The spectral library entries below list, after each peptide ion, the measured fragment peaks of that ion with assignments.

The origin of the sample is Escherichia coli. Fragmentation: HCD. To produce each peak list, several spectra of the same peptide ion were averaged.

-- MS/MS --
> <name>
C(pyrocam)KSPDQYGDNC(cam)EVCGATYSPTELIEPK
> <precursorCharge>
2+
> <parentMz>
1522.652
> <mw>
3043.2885
mz	height %	Annotation
1034.385	7	b9
1013.547	9	y9
926.516	18	y8
862.337	7	b7
845.316	4	b7-NH3
844.326	5	b7-H2O
834.341	4	a7
770.390	4
728.416	4	y6
699.275	9	b6
682.249	6	b6-NH3
681.264	5	b6-H2O
676.255	8	int(PDQYGD)
641.348	4
599.375	12	y5
588.243	5
571.216	12	b5
570.275	4
554.317	7	int(PTELI)
553.206	5	b5-H2O
528.265	11
525.211	4
504.208	5	int(PDQY)
486.291	10	y4
476.213	4
441.233	26	int(PTEL)
428.176	6	int(SPDQ)
415.181	10	int(SPTE)
413.238	6
397.171	5
373.207	8	y3
359.137	10	b3
355.197	69	y3-H2O
344.181	4	int(TEL)
341.145	23	int(PDQ)
341.126	9	b3-H2O
328.149	25	int(PTE)
317.145	4
310.139	19	int(PTE-H2O)
300.118	7	int(SPD)
272.106	8	b2
268.128	6
244.165	100	y2
244.092	4	int(DQ)
231.097	4	int(TE)
230.113	9	int(GAT)
226.154	19	y2-H2O
213.086	14	int(PD)
209.092	6
199.107	12	int(PT)
185.092	10	int(SP)
181.097	20	int(PT-H2O)
171.112	7	int(PT-CO)
157.097	4	int(SP-CO)
147.112	29	y1
137.116	5
136.075	16	imm Y
130.086	14	y1-NH3
129.102	35	y1-H2O
110.071	4
101.107	4	imm K
101.071	4	imm Q
92.563	6
90.095	5
Match probability: 99%

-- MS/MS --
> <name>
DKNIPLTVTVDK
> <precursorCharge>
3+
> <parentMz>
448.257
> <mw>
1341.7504
mz	height %	Annotation
775.454	11	y7
764.421	11	b7-H2O
681.391	14	b6
662.370	61	y6
660.392	49
659.391	34
658.386	14
642.358	14
568.307	30	b5
563.337	39
561.327	45	y5
551.287	11	b5-NH3
540.315	16	a5
516.313	12
475.304	12
471.256	74	b4
462.255	75	y4
455.225	18
454.228	17	b4-NH3
443.260	19	a4
427.752	16	y8-H2O 2+
417.245	12
405.219	11
363.024	14
362.026	60
361.207	29	y3
361.026	60
360.028	23
358.172	15	b3
330.699	56
330.199	47
329.697	18
316.149	13	int(TVD)
302.170	12	int(TVT)
294.180	16
288.202	16
284.657	13	b5 2+
284.160	14	int(TVT-H2O)
269.105	15
262.139	62	y2
244.129	27	b2
235.107	15
226.118	20	b2-H2O
222.134	11
209.092	12
207.112	40
200.139	20
185.092	14
183.149	15
175.119	30
173.128	54
167.055	16
162.091	15
149.023	23
147.112	54	y1
143.118	53
136.075	46
130.086	30	y1-NH3
129.102	100	y1-H2O
120.081	96
110.072	44
104.053	14
102.055	14
101.071	12
Match probability: 99%